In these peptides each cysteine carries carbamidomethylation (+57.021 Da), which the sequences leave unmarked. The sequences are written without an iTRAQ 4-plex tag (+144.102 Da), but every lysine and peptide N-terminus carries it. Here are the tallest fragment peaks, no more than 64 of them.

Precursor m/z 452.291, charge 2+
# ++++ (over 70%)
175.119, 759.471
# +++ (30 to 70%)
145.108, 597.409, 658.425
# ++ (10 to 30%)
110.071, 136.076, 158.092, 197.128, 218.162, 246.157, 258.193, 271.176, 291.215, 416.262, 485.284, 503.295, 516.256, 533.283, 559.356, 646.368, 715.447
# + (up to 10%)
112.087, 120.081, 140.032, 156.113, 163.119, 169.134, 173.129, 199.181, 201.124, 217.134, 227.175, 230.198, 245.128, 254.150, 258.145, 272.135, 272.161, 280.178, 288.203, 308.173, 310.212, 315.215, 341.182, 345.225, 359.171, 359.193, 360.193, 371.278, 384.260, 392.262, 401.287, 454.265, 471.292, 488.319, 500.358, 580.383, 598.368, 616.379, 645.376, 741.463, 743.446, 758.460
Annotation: 175.119 = y_1, 288.203 = y_2, 401.287 = y_3, 488.319 = y_4, 559.356 = y_5, 280.178 = y_5++, 658.425 = y_6, 246.157 = b_1, 345.225 = b_2, 416.262 = b_3, 503.295 = b_4, 616.379 = b_5, 158.092 = y_1-NH3, 271.176 = y_2-NH3, 384.260 = y_3-NH3, 471.292 = y_4-NH3, 485.284 = b_4-H2O, 598.368 = b_5-H2O, 218.162 = a_1, 254.150 = int. ASL-H2O, 258.145 = int. VAS, 272.161 = int. ASL, 112.087 = R-NH3 immonium, 145.108 = whole tag
Potential peptides:
1. TVASLLR 99%
PTMs: only the fixed ones | Chemical formula: C37[13C]3H74N11[15N]O11 | Calculated monoisotopic mass: 902.5671 Da | Matched intensity: 47% | Protein match: Testis-expressed protein 44 (Tex44, Q9DA60) | Protein positions: 465-471

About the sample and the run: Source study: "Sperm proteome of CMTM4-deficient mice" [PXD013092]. The sample derives from Mus musculus. Sample conditions: material: sperm; itraq mix: Cmtm4 knockout and wild type. Protease: trypsin. Mass spectrometer: Q Exactive.